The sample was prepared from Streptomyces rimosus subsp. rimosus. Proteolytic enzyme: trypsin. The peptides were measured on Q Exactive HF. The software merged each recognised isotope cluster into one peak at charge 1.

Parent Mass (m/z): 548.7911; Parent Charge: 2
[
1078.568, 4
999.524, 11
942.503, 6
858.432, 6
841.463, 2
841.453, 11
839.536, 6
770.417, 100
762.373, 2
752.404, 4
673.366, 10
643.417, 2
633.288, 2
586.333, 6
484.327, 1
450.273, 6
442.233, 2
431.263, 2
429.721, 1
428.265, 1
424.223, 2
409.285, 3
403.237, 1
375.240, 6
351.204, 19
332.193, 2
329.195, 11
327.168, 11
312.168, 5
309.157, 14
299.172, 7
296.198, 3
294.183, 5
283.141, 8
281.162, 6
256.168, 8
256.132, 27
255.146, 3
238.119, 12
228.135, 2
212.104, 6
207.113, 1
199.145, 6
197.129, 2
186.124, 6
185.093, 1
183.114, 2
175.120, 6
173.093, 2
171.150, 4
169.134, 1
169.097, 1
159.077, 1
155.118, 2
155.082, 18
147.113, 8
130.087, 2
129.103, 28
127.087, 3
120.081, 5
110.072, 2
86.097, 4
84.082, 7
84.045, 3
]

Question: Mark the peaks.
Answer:
175.120	y1
329.195	y3
428.265	y4
586.333	y6
673.366	y7
770.417	y8
841.453	y9
942.503	y10
999.524	y11
155.082	b2
256.132	b3
327.168	b4
424.223	b5
312.168	y3-NH3
752.404	y8-H2O
238.119	b3-H2O
309.157	b4-H2O
127.087	a2
228.135	a3
299.172	a4
159.077	internal GT
169.097	internal AP
169.134	internal VP-CO
173.093	internal TA
185.093	internal PS
197.129	internal VP
442.233	internal PSGTV

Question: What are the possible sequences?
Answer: PGTAPSGTVPGR - firm, 99%